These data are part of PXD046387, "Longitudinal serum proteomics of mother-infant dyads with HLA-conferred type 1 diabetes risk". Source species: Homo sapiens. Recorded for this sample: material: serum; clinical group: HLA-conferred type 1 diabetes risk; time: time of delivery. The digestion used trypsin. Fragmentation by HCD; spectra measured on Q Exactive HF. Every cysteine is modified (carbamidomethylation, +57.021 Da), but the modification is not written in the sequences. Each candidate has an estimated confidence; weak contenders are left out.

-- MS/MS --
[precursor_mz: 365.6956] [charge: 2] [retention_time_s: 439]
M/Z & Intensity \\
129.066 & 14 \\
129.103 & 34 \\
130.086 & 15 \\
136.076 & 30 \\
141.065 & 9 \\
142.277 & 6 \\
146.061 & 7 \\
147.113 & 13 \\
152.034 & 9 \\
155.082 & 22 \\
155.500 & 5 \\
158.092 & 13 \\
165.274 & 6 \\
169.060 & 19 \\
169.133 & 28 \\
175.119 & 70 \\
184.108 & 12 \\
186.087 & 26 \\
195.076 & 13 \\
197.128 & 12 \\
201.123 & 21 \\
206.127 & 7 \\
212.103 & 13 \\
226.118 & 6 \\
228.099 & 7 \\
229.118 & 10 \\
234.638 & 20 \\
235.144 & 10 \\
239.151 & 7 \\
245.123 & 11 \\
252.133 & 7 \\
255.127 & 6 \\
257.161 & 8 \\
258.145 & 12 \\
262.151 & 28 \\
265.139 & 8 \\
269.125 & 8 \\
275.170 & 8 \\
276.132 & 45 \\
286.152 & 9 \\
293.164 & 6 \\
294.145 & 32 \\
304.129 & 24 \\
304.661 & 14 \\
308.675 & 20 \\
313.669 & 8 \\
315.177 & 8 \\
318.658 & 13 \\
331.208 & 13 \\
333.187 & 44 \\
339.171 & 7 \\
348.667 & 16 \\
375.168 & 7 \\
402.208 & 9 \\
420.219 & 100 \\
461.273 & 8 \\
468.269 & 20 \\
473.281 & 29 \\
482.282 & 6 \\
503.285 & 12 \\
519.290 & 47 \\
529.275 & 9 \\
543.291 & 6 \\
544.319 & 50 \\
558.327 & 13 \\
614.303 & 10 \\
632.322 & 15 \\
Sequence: NPVSASR, probability 99%
Monoisotopic mass: 729.3770 Da; Explained intensity: 38%; Bond coverage: 6 of 6; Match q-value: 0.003
Marked peaks:
158.09 → y(1)-17
175.12 → y(1)
184.11 → a(2)
195.08 → b(2)-17
212.10 → b(2)
245.12 → y(2)-17
258.15 → int. VSA
262.15 → y(2)
293.16 → b(3)-18
294.15 → b(3)-17
308.68 → y(6)(2+)
315.18 → y(3)-18
333.19 → y(3)
402.21 → y(4)-18
420.22 → y(4)
519.29 → y(5)